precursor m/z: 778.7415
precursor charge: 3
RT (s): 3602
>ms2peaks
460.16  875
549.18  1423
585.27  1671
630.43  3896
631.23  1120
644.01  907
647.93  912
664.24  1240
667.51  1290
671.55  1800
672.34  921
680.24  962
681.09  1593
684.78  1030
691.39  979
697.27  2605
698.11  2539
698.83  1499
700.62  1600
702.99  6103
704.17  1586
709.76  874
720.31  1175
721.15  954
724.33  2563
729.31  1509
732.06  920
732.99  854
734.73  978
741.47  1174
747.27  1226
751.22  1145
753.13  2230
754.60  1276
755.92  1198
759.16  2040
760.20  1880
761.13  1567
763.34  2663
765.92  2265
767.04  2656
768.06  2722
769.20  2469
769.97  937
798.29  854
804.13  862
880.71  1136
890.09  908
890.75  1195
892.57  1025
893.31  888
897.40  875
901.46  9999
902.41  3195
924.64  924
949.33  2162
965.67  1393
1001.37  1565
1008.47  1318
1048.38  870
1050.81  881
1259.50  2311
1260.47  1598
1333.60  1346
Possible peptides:
1) YAGLKPEELPTCESLKDTIAR [90%]
Mass error: +3.8 ppm
Observed mass: 2333.203 Da
Ions assigned:
y4: 460.16
b6: 630.43
y12^2: 667.51
y6: 702.99
y6 isotope: 704.17
b7: 759.16
y7-H2O: 798.29
y16^2: 901.46
y17^2: 965.67
b9: 1001.37
y12: 1333.60

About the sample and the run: The protease here was trypsin. Fragmentation = CID. Fragment tolerance: 0.5 m/z.